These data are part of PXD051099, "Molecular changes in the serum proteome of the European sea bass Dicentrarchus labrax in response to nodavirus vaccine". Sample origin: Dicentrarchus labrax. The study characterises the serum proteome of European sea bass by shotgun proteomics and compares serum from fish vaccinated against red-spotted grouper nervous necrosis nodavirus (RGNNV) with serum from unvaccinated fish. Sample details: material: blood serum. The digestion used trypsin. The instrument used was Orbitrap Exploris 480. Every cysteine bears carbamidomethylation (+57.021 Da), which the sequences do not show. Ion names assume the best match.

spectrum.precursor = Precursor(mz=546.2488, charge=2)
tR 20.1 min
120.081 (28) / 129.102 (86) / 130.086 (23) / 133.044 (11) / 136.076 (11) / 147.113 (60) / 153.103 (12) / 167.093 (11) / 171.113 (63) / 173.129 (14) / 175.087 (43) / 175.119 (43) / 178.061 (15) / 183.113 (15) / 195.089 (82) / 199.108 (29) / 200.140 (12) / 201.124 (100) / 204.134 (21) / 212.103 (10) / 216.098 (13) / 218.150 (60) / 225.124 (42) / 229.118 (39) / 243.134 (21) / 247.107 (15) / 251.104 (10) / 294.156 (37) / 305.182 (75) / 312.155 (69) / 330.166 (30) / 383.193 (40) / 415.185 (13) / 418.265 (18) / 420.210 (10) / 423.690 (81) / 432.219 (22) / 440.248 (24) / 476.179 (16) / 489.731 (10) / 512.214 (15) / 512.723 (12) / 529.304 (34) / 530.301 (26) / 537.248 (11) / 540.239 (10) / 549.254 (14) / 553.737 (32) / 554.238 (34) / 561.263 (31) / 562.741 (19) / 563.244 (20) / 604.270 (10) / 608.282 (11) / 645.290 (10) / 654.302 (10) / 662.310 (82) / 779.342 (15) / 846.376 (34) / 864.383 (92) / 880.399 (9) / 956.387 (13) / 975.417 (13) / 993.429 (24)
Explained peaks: 147.113 is y1 +K, 204.134 is y2 +G, 420.210 is y4 +SE, 549.254 is y5 +E, 779.342 is y7 +TE, 212.103 is b2 +NP, 129.102 is y1-18, 130.086 is y1-17
Proposed sequence: NPTTEESEGK (confidence 85%) or anything else (confidence 15%)
Modifications: none
Formula: C43H70N12O21
Share of listed intensity explained: 12%
From protein: Complement component C9 (A0A8C4F532)
Organism: Dicentrarchus labrax
Neutral mass: 1090.483 Da
Order not shown by the fragments: N1-P2, T4-E5, S7-E8